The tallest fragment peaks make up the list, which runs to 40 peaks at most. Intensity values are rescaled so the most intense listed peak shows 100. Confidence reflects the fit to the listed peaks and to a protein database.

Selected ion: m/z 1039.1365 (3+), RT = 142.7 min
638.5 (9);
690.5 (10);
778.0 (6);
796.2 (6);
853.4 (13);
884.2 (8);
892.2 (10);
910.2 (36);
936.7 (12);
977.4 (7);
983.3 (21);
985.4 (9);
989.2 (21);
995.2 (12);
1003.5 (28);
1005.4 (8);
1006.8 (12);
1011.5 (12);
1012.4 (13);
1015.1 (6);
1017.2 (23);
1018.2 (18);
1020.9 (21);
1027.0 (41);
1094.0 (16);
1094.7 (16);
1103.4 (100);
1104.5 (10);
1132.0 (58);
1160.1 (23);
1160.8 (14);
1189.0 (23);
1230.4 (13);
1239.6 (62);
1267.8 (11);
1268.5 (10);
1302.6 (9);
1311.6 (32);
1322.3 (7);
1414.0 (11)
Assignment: (tmt)-EAESC(cam)DC(cam)LQGFQLTHSLGGGTGSGM(ox)GTL
Estimated confidence: fairly high
Modifications: a TMT 6/10/11-plex tag on the N-terminus, carbamidomethylation on C5, carbamidomethylation on C7 and oxidation on M25
Formula: C124[13C]4H204N35[15N]O48S3
Calculated mass: 3114.3895 Da
Explained intensity: 58%
Precursor neutral mass: 3114.388 Da
Ion assignments: 1103.4 (b17²⁺), 1239.6 (b21²⁺), 1132.0 (b18²⁺), 910.2 (y11), 1311.6 (b23²⁺), 1003.5 (b15²⁺), 1189.0 (b20²⁺), 1094.7 (b17-H2O²⁺), 1160.8 (b19²⁺), 853.4 (y10), 1414.0 (b25²⁺), 690.5 (b10²⁺), 1268.5 (b22²⁺), 638.5 (y7), 1302.6 (b23-H2O²⁺), 1005.4 (y12-H2O), 1322.3 (b9), 796.2 (y9)

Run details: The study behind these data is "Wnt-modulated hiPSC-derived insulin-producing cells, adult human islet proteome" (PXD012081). Species: Homo sapiens. Conditions of this sample: run type: fraction series; material: hiPSC-derived pancreatic endocrine cells and adult pancreatic islets (mixed in TMT pool); extract: basic pH reversed-phase peptide fraction. Digestion enzyme: trypsin. The fragmentation method was CID, and the measurements were made on Orbitrap Fusion. The fragment scans are low resolution (about ±0.5 m/z).